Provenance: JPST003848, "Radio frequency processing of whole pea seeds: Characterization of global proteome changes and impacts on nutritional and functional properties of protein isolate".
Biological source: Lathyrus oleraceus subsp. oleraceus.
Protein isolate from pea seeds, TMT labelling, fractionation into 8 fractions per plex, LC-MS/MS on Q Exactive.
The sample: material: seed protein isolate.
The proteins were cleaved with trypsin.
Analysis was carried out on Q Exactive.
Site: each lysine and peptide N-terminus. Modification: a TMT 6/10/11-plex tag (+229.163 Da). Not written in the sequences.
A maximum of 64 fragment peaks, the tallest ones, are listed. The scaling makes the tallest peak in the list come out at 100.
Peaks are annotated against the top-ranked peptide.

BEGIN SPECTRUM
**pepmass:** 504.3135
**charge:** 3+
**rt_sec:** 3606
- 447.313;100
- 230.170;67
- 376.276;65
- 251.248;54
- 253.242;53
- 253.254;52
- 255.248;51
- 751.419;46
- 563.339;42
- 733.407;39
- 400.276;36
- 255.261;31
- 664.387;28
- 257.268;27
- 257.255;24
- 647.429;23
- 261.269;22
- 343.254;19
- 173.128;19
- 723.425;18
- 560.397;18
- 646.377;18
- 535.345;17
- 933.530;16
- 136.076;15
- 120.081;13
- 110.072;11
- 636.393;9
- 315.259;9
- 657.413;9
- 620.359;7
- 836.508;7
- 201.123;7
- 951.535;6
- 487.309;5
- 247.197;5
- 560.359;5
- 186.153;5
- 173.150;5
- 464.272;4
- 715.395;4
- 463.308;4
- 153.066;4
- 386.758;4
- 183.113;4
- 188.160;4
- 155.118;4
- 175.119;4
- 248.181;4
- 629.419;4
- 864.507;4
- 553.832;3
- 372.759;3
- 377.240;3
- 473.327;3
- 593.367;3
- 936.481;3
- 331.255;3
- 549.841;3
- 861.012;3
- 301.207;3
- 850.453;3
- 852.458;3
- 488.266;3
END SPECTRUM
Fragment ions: 376.276 y1, 447.313 y2, 560.397 y3, 647.429 y4, 343.254 b1, 400.276 b2, 563.339 b3, 664.387 b4, 751.419 b5, 864.507 b6, 951.535 b7, 629.419 y4-H2O, 646.377 b4-H2O, 733.407 b5-H2O, 933.530 b7-H2O, 315.259 a1, 535.345 a3, 636.393 a4, 723.425 a5, 836.508 a6, 173.128 int SL-CO, 183.113 int SL-H2O, 201.123 int SL, 136.076 imm(Y), 230.170 cleaved tag
Peptide: LGYTSLSLAK (0.99)
Monoisotopic mass: 1509.9172 Da; Error: +1.0 ppm; Matched intensity: 59%; Cleavages seen: 9 of 9; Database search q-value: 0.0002; Protein: Dolichyl-diphosphooligosaccharide--protein glycosyltransferase 48 kDa subunit (KIW84_074332, A0A9D4VS27); Precursor neutral mass: 1509.919 Da; Residues the ladder does not order: none